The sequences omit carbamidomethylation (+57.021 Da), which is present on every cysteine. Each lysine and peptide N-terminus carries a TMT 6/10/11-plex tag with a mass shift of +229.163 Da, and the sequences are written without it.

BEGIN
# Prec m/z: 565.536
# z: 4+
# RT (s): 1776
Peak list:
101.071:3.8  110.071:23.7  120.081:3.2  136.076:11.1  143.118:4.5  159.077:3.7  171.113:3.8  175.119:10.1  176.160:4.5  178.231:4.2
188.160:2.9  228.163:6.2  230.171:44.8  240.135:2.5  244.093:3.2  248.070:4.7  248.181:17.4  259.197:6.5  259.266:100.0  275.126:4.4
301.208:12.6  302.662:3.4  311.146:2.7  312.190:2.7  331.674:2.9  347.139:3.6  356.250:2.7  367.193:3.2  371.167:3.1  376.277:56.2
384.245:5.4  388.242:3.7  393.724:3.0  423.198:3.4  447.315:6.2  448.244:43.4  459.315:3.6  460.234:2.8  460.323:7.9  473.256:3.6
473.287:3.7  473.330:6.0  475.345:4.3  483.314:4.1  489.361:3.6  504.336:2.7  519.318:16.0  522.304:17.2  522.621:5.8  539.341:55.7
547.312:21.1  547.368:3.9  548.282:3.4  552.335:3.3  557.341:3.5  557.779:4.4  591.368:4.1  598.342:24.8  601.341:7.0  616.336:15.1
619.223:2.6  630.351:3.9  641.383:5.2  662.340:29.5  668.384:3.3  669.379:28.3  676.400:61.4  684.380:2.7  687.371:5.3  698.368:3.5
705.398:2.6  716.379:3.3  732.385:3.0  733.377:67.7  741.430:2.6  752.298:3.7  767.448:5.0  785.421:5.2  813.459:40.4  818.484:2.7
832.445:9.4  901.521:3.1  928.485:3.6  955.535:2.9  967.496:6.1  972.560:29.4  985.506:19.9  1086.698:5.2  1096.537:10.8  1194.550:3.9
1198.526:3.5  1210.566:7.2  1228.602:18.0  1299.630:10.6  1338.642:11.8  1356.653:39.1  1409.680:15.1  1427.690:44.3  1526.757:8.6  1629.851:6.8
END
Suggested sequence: AM(ox)VN(deam)AVAGANEGDHHYK
Est. probability: 0.99
Other candidates: -
Formula: C91[13C]8H153N25[15N]2O31S
Theoretical neutral mass: 2258.1156 Da
Matched intensity: 64%
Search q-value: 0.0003
From protein: Proline--tRNA ligase (proS, O31755)
Protein positions: 352-368
Residues whose order the peaks leave open: none
Ions assigned: 376.28 [y1 +K], 539.34 [y2 +Y], 676.40 [y3 +H], 813.46 [y4 +H], 928.49 [y5 +D], 985.51 [y6 +G], 557.78 [y7++ +E], 1228.60 [y8 +N], 1299.63 [y9 +A], 1356.65 [y10 +G], 1427.69 [y11 +A], 1526.76 [y12 +V], 301.21 [b1 +A], 448.24 [b2 +M(ox)], 547.31 [b3 +V], 662.34 [b4 +N(deam)], 733.38 [b5 +A], 832.45 [b6 +V], 967.50 [y6-H2O], 1096.54 [y7-H2O], 1338.64 [y10-H2O], 1409.68 [y11-H2O], 384.25 [b2-CH4SO], 483.31 [b3-CH4SO], 598.34 [b4-CH4SO], 669.38 [b5-CH4SO], 519.32 [a3], 143.12 [int. AV-CO], 171.11 [int. AV], 244.09 [int. NE], 275.13 [int. HH], 110.07 [imm(H)], 136.08 [imm(Y)], 230.17 [whole tag]

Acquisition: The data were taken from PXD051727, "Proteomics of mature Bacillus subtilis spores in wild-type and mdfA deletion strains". The sample was sourced from Bacillus subtilis PY79. Experimental condition: strain: PY79; material: mature spores; extract: high pH reversed-phase peptide fraction; fraction: 2. The proteins underwent trypsin digestion. The instrument in this experiment was Orbitrap Fusion.